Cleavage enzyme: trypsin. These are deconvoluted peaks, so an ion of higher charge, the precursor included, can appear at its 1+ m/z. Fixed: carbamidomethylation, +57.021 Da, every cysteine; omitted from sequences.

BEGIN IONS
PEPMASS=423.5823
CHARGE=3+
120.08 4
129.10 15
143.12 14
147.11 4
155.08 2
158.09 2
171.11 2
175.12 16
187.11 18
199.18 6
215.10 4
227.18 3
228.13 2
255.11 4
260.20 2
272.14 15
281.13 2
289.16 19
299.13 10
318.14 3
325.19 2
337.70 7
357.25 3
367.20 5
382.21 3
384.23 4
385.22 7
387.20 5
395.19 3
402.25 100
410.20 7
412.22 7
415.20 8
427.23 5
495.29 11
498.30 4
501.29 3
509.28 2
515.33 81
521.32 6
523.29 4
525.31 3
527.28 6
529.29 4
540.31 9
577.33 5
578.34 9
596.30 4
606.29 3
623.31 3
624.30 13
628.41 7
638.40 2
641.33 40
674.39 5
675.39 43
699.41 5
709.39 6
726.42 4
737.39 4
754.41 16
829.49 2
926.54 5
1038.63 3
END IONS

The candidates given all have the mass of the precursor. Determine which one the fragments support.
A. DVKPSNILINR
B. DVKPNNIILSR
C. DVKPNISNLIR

Answer: A, DVKPSNILINR. Count of matched b and y ions: 11 for A, 4 for B and 6 for C.

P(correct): 99%
Annotated peaks: 158.09 is y1-17, 175.12 is y1, 187.11 is a2, 199.18 is internal IL-28, 215.10 is b2, 227.18 is internal IL, 228.13 is internal NI, 272.14 is y2-17, 281.13 is internal PSN-18, 289.16 is y2, 299.13 is internal PSN, 325.19 is b3-18, 385.22 is y3-17, 402.25 is y3, 412.22 is internal PSNI, 427.23 is internal KPSN, 498.30 is y4-17, 515.33 is y4, 527.28 is b5, 623.31 is b6-18, 624.30 is b6-17, 628.41 is y5, 641.33 is b6, 726.42 is a7, 737.39 is b7-17, 754.41 is b7, 829.49 is y7, 926.54 is y8